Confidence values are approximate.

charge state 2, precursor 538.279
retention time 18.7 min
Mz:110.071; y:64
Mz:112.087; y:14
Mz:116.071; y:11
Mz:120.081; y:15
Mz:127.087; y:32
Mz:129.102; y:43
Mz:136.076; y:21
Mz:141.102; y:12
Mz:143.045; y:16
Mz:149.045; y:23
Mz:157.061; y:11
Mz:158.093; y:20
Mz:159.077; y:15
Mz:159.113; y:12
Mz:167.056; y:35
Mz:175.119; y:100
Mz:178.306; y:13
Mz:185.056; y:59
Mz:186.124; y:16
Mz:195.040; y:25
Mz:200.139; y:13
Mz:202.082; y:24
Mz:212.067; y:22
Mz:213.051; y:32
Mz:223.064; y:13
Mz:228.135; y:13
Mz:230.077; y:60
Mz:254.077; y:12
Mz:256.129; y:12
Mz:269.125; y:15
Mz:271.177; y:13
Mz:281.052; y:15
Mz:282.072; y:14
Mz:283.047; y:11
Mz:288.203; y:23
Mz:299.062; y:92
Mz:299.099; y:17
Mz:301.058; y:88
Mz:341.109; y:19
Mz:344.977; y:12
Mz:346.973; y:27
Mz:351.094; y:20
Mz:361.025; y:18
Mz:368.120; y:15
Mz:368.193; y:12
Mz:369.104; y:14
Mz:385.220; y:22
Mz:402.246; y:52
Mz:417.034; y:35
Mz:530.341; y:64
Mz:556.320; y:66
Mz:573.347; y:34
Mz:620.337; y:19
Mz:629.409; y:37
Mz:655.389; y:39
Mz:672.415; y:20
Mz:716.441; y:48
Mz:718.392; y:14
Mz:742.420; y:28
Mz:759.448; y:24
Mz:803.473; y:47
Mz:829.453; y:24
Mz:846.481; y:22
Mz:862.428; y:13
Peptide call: DNSSVK[+43.0058]NLR, strong, 90%
Formula: C42H74N16O17
Calculated monoisotopic mass: 1074.5418 Da
Bonds covered: 7 of 8
Organism: Scylla paramamosain
Peaks accounted for: [(112.087, "R-NH3 immonium"), (158.093, "y1-NH3"), (175.119, "y1"), (202.082, "a2"), (212.067, "b2-H2O"), (213.051, "b2-NH3"), (230.077, "b2"), (271.177, "y2-NH3"), (288.203, "y2"), (299.099, "b3-H2O"), (385.220, "y3-NH3"), (402.246, "y3"), (556.320, "y4-NH3"), (573.347, "y4"), (655.389, "y5-NH3"), (672.415, "y5"), (742.420, "y6-NH3"), (759.448, "y6"), (829.453, "y7-NH3"), (846.481, "y7")]

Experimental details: The sample under study is from Scylla paramamosain. Digestion protease: trypsin. Instrument used: Orbitrap Fusion Lumos. Fragmentation used: HCD.